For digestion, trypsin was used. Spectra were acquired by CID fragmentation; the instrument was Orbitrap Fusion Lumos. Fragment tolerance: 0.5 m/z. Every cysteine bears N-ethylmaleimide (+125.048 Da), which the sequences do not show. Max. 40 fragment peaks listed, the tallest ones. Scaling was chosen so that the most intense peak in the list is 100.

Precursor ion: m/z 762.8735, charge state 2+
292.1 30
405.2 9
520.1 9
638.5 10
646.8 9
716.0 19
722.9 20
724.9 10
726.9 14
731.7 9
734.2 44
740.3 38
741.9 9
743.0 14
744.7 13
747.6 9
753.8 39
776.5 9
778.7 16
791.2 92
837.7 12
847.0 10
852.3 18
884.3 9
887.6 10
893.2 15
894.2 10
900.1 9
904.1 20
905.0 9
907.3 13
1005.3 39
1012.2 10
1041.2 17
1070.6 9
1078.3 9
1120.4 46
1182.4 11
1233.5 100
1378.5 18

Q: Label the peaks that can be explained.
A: 292.1 b2 | 405.2 b3 | 520.1 b4 | 734.2 b6 | 753.8 precursor-H2O^2+ | 791.2 y6 | 1005.3 y8 | 1120.4 y9 | 1233.5 y10 | 1378.5 b11

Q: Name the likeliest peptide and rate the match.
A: {"YQLDTLPCTFAK": "99%"}

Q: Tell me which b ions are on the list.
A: b2, b3, b4, b6 and b11.